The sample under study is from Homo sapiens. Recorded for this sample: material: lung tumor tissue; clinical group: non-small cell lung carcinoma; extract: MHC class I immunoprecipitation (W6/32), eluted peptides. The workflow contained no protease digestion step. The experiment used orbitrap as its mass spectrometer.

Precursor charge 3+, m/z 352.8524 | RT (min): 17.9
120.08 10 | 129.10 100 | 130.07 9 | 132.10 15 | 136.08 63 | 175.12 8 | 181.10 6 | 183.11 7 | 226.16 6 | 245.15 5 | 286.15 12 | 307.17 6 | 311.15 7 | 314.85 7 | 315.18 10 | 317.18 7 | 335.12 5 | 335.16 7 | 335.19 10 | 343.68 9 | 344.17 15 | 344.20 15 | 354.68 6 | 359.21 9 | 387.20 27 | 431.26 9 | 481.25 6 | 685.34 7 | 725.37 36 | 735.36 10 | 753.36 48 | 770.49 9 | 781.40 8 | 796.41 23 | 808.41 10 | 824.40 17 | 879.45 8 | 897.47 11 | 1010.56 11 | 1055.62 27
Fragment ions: b6 = 753.36, a6 = 725.37, a7 = 796.41, b7 = 824.40, y1 = 132.10, b2 = 286.15, b6-H2O = 735.36
Interpretation: RESKDHATL (0.98)
Calculated monoisotopic mass: 1055.5360 Da
Explained intensity: 26%
Neutral mass: 1055.535 Da
Order not shown by the fragments: R1-E2, S3-H6